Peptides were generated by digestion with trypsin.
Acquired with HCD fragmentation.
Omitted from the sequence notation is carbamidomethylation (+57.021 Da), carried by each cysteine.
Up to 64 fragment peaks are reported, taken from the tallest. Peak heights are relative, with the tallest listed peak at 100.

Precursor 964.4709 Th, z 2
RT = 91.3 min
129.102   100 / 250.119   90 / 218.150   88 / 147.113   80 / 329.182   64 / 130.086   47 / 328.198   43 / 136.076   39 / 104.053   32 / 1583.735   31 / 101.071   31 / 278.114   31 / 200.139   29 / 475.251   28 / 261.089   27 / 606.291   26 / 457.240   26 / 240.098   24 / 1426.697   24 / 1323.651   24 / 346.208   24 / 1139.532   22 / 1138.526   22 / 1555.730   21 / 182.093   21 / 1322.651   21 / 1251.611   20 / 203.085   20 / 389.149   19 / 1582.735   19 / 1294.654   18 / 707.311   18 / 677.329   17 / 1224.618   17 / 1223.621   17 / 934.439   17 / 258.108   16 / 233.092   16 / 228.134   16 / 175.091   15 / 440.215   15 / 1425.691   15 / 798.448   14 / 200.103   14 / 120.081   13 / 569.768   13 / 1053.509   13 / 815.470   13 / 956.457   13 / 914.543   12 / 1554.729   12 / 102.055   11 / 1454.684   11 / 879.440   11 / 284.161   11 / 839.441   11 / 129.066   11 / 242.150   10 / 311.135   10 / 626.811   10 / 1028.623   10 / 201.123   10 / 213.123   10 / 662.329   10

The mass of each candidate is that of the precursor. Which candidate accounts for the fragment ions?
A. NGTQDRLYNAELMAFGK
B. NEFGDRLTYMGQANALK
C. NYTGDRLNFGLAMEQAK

C: NYTGDRLNFGLAMEQAK.

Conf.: 99%
Annotated peaks: [(129.102, "y1-H2O"), (250.119, "a2"), (218.150, "y2"), (147.113, "y1"), (329.182, "y3-NH3"), (130.086, "y1-NH3"), (328.198, "y3-H2O"), (136.076, "immonium Y"), (104.053, "immonium M"), (1583.735, "b14 iso1"), (101.071, "immonium Q"), (278.114, "b2"), (200.139, "y2-H2O"), (475.251, "y4"), (261.089, "b2-NH3"), (606.291, "y5"), (457.240, "y4-H2O"), (240.098, "int EQ-H2O"), (1323.651, "b12 iso1"), (346.208, "y3"), (1139.532, "b10 iso1"), (1138.526, "b10"), (1555.730, "a14 iso1"), (1322.651, "b12"), (1251.611, "b11"), (203.085, "int AM"), (389.149, "int MEQ"), (1582.735, "b14"), (1294.654, "a12"), (707.311, "b6"), (677.329, "y6"), (1224.618, "a11 iso1"), (1223.621, "a11"), (934.439, "b8"), (258.108, "int EQ"), (228.134, "int LN"), (175.091, "int AM-CO"), (200.103, "int QA"), (120.081, "immonium F"), (569.768, "b10(2+)"), (1554.729, "a14"), (102.055, "immonium E"), (242.150, "int GLA"), (201.123, "y2-NH3")]